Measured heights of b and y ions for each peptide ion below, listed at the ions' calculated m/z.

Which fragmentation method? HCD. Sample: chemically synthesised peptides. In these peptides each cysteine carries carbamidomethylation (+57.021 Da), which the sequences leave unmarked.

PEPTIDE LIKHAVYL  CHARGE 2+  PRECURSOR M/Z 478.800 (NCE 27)
295.165,"100" = y2
662.435,"95" = b6
730.425,"71" = y6
413.253,"50" = b7²⁺
132.102,"29" = y1
563.366,"28" = b5
422.258,"22" = y7²⁺
825.498,"21" = b7
843.509,"19" = y7
227.175,"18" = b2
331.721,"15" = b6²⁺
602.330,"11" = y5
282.187,"4" = b5²⁺
492.329,"4" = b4
365.716,"3" = y6²⁺
394.234,"2" = y3

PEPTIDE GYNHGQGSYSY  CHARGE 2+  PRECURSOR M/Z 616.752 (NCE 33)
182.081,"100" = y1
269.113,"86" = y2
801.327,"34" = b8
657.274,"24" = b6
964.391,"18" = b9
714.295,"17" = b7
529.215,"16" = b5
472.194,"15" = b4
1051.423,"9" = b10
221.092,"3" = b2
526.215,"3" = b10²⁺
335.135,"2" = b3
401.167,"2" = b8²⁺
432.177,"2" = y3
761.310,"2" = y7
1012.412,"1" = y9

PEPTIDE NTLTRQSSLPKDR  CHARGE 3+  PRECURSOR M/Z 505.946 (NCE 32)
650.870,"100" = y11²⁺
515.294,"92" = y4
594.328,"49" = y10²⁺
258.150,"41" = y4²⁺
701.394,"25" = y12²⁺
175.119,"19" = y1
216.098,"16" = b2
888.453,"11" = b8
418.241,"7" = y3
628.378,"6" = y5
715.410,"6" = y6
586.331,"5" = b5
1001.537,"5" = b9
290.146,"4" = y2
543.804,"4" = y9²⁺
314.692,"3" = y5²⁺
802.442,"3" = y7
329.182,"2" = b3
930.500,"2" = y8
358.208,"1" = y6²⁺
401.214,"1" = b7²⁺
401.725,"1" = y7²⁺
444.730,"1" = b8²⁺
671.360,"1" = b12²⁺
714.389,"1" = b6
801.421,"1" = b7